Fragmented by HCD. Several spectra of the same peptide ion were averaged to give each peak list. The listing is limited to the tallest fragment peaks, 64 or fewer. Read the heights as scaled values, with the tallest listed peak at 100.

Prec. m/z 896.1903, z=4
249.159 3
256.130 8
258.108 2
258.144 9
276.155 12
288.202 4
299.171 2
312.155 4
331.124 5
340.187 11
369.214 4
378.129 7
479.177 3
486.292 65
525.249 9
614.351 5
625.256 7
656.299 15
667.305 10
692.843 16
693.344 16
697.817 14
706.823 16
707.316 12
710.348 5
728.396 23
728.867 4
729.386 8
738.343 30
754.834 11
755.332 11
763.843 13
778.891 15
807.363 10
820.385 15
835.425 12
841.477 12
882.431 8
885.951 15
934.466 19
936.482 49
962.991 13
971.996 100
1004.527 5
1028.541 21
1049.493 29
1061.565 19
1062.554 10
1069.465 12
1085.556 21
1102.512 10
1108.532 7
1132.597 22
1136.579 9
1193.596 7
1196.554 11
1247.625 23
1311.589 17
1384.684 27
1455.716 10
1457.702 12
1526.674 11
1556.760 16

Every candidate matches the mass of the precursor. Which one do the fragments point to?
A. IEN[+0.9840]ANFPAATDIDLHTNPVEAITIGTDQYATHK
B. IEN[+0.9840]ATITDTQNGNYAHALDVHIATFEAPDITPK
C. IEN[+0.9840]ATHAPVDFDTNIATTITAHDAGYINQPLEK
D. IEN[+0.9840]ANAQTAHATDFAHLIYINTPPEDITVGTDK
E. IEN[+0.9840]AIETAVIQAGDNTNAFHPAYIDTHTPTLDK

Select C (IEN[+0.9840]ATHAPVDFDTNIATTITAHDAGYINQPLEK). For the b and y ions, the match counts are 0 for A, 1 for B, 32 for C, 0 for D and 0 for E.

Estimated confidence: secure
Peak labels:
| m/z | ion |
|---|---|
| 258.144 | y2-H2O |
| 276.155 | y2 |
| 299.171 | y5-NH3(2+) |
| 312.155 | PVD internal |
| 331.124 | DTN internal |
| 340.187 | PLE internal |
| 378.129 | DFD internal |
| 479.177 | DFDT internal |
| 486.292 | y4 |
| 525.249 | b10(2+) |
| 614.351 | y5 |
| 656.299 | b12(2+) |
| 667.305 | b6 |
| 692.843 | y12(2+) |
| 693.344 | y12(2+) isotope |
| 697.817 | b13-H2O(2+) |
| 706.823 | b13(2+) |
| 707.316 | b13(2+) isotope |
| 710.348 | a7 |
| 728.396 | y6 |
| 738.343 | b7 |
| 754.834 | b14-H2O(2+) |
| 755.332 | b14-NH3(2+) |
| 763.843 | b14(2+) |
| 778.891 | y14(2+) |
| 820.385 | b15(2+) |
| 841.477 | y7 |
| 885.951 | y16(2+) |
| 934.466 | b9 |
| 936.482 | y17(2+) |
| 962.991 | y18-H2O(2+) |
| 971.996 | y18(2+) |
| 1004.527 | y8 |
| 1028.541 | y19(2+) |
| 1049.493 | b10 |
| 1061.565 | y9 |
| 1062.554 | y9 isotope |
| 1085.556 | y20(2+) |
| 1132.597 | y10 |
| 1193.596 | y22(2+) |
| 1196.554 | b11 |
| 1247.625 | y11 |
| 1311.589 | b12 |
| 1384.684 | y12 |
| 1455.716 | y13 |
| 1526.674 | b14 |
| 1556.760 | y14 |